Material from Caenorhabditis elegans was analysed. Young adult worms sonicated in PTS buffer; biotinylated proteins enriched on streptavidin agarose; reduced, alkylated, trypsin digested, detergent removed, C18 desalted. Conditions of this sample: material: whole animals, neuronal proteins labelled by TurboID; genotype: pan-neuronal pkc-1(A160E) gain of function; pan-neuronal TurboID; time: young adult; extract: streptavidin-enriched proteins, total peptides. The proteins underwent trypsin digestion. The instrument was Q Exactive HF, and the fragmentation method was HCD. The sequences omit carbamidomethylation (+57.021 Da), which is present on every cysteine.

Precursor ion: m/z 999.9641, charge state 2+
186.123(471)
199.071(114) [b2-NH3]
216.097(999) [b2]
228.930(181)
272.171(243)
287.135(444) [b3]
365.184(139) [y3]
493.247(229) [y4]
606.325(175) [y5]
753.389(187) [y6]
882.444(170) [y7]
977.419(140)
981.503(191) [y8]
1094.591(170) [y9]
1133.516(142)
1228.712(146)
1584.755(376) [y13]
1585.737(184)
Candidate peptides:
* SQAQSCENLVEFLQSMK [firm]
PTMs: only the fixed ones | Theoretical neutral mass: 1997.9187 Da | Share of listed intensity explained: 68% | Backbone bonds with an ion: 10 of 16 | Species: Caenorhabditis elegans